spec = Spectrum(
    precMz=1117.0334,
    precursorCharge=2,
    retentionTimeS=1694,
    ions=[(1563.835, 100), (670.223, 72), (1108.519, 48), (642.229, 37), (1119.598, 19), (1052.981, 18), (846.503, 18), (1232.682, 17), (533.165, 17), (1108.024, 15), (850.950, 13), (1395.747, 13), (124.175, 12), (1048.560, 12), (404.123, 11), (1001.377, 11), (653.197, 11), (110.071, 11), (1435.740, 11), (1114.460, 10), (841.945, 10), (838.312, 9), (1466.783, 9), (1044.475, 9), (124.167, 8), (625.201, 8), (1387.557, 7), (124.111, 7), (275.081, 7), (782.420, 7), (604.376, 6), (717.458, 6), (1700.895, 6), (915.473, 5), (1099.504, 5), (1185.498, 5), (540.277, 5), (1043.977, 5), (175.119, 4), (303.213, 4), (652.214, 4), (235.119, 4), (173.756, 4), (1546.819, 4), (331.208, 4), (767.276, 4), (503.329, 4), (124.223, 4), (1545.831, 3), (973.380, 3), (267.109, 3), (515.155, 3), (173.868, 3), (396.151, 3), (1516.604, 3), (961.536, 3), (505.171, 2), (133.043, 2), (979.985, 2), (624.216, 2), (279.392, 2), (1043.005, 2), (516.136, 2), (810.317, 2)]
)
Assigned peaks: imm. H 110.071, a1 133.043, int HP 235.119, int EH 267.109, b2 275.081, y2 303.213, int EEH 396.151, b3 404.123, y4 503.329, a4 505.171, b4-H2O 515.155, b4-NH3 516.136, b4 533.165, y5 604.376, a5 642.229, b5-H2O 652.214, b5-NH3 653.197, b5 670.223, y6 717.458, b6 767.276, y14 2+ 782.420, a7 810.317, b7 838.312, y15-H2O 2+ 841.945, y7 846.503, y15 2+ 850.950, y16 2+ 915.473, y8 961.536, a8 973.380, y17 2+ 979.985, b8 1001.377, b18 2+ 1043.977, b18 2+ M+1 1044.475, y9 1048.560, p-H2O 2+ 1108.024, p-NH3 2+ 1108.519, b9 1114.460, y10 1119.598, b10 1185.498, y11 1232.682, b12 1387.557, y12 1395.747, y13 1466.783, b13 1516.604, y14-H2O 1545.831, y14-NH3 1546.819, y14 1563.835, y15 1700.895
Putative IDs:
* C[Carbamidomethyl]NEEHPAYLASDEITTVRK | 99%
PTMs: carbamidomethylation on C1; Calculated mass: 2232.0481 Da; Precursor mass error: +1.9 ppm; Intensity explained: 85%; Bonds covered: 16 of 18; From protein: Dynamin-like GTPase OPA1, mitochondrial (OPA1, O60313); Position in protein: 801-819

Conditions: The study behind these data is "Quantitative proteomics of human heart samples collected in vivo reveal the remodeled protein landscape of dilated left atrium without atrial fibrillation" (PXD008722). Sample from Homo sapiens. Sample conditions: material: right atrium biopsy; clinical group: mitral valve regurgitation; fraction: 10. Digest: trypsin. Which instrument and fragmentation? Q Exactive and HCD.